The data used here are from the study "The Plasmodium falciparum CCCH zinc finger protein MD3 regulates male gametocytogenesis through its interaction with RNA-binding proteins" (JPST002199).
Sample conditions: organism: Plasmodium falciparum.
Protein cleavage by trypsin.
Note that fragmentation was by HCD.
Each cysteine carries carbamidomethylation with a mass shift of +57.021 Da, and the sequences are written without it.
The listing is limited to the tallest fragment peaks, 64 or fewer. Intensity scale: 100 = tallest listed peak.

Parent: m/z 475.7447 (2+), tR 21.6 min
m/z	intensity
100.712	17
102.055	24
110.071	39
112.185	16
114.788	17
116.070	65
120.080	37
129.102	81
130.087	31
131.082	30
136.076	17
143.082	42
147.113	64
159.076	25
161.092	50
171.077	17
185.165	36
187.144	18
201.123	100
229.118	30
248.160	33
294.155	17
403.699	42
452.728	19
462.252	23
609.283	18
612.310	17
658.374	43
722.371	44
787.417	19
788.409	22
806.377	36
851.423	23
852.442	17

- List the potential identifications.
  VELM[Oxidation]DVTK
Probability correct: 99%
Could also be: none

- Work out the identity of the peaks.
  102.055 Imm-E; 129.102 y1-H2O; 130.087 y1-NH3; 147.113 y1; 201.123 a2; 229.118 b2; 248.160 y2; 462.252 y4; 609.283 y5; 658.374 y6-CH4SO; 722.371 y6; 787.417 y7-CH4SO; 851.423 y7